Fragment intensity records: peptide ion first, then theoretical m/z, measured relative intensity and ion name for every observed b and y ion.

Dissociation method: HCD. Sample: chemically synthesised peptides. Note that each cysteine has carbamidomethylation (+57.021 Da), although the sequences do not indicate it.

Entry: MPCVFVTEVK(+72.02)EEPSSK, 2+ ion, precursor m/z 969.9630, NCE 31
147.113 100 y1
229.101 45 b2
234.145 28 y2
418.230 89 y4
547.272 56 y5
635.268 2 b5
676.315 39 y6
696.831 12 b11²⁺
734.336 6 b6
809.878 7 b13²⁺
835.384 11 b7
876.431 30 y7
975.499 46 y8
1063.495 10 b9
1104.542 15 y9
1205.590 38 y10
1263.611 46 b10
1304.658 33 y11
1451.726 19 y12
1550.795 20 y13
1618.749 8 b13

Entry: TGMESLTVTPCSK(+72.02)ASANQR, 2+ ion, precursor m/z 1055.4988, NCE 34
175.119 100 y1
290.117 28 b3
417.220 34 y3
419.159 32 b4
646.327 56 y6

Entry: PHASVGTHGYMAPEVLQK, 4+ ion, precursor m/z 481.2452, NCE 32
147.113 40 y1
194.631 3 y3²⁺
235.119 36 b2
244.166 6 y4²⁺
263.133 1 b8³⁺
275.171 16 y2
306.156 1 b3
357.213 68 y6²⁺
388.255 34 y3
392.732 2 y7²⁺
394.196 10 b8²⁺
422.707 53 b9²⁺
436.205 5 b13³⁺
479.219 1 b14³⁺
487.324 31 y4
492.257 4 b5
504.238 100 b10²⁺
569.759 49 b11²⁺
605.277 45 b12²⁺
616.366 19 y5
650.326 4 b7
713.419 52 y6
718.325 17 b14²⁺
765.393 1 y14²⁺
767.859 5 b15²⁺
784.456 3 y7
787.385 5 b8
844.406 7 b9
844.427 7 y16²⁺
1007.469 10 b10
1135.582 1 y10
1138.510 5 b11
1209.547 5 b12

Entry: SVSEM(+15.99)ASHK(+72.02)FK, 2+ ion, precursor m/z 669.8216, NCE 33
147.113 57 y1
187.108 100 b2
274.140 26 b3
294.181 44 y2
403.182 13 b4
468.734 26 y7²⁺
494.297 49 y3
576.771 93 y9²⁺
626.306 14 y10²⁺
631.356 55 y4
718.388 72 y5
789.425 89 y6
936.461 66 y7
1045.462 12 b9
1065.503 20 y8
1152.535 74 y9